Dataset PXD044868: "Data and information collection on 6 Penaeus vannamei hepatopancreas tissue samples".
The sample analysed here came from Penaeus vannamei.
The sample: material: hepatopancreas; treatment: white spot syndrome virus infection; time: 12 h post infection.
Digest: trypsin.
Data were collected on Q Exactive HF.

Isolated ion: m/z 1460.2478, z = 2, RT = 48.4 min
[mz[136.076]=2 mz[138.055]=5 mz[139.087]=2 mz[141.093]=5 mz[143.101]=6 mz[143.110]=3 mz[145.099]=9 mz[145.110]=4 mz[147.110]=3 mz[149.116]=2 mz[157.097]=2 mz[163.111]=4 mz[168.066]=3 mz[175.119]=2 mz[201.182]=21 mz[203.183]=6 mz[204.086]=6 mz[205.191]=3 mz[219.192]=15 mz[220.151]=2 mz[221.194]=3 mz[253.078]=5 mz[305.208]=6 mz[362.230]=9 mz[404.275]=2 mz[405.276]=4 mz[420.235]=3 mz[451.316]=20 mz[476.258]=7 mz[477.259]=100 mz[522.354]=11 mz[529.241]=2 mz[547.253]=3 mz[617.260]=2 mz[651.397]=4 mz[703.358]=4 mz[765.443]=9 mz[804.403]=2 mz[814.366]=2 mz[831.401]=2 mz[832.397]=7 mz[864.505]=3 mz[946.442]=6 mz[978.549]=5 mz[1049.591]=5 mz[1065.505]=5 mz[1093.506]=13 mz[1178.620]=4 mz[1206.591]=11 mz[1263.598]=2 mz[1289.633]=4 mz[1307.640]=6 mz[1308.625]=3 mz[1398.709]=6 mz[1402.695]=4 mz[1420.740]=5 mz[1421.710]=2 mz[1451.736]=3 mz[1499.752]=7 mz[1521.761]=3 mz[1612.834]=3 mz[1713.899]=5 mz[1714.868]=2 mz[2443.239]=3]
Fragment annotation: imm. Y = 136.076, b(1) = 362.230, y(1) = 451.316, b(2) = 477.259, y(2) = 522.354, y(3) = 651.397, b(4) = 703.358, y(4) = 765.443, a(5) = 804.403, b(5) = 832.397, y(5) = 864.505, b(6) = 946.442, y(6) = 978.549, y(7) = 1049.591, b(7) = 1093.506, y(8) = 1178.620, b(8) = 1206.591, b(9)-H2O = 1289.633, b(9) = 1307.640, y(10) = 1398.709, b(10)-H2O = 1402.695, b(10) = 1420.740, parent-NH3²⁺ = 1451.736, y(11) = 1499.752, b(11) = 1521.761, y(12) = 1612.834, y(13) = 1713.899, y(19) = 2443.239
Match: (itraq8)-GDPEENFITITGYEANVNEAK(itraq8) [99%]
Mass error: +1.8 ppm | Share of listed intensity explained: 63% | Cleavages seen: 18 of 20 | Precursor neutral mass: 2918.481 Da | Residues the ladder does not order: P3-E4, G12-Y13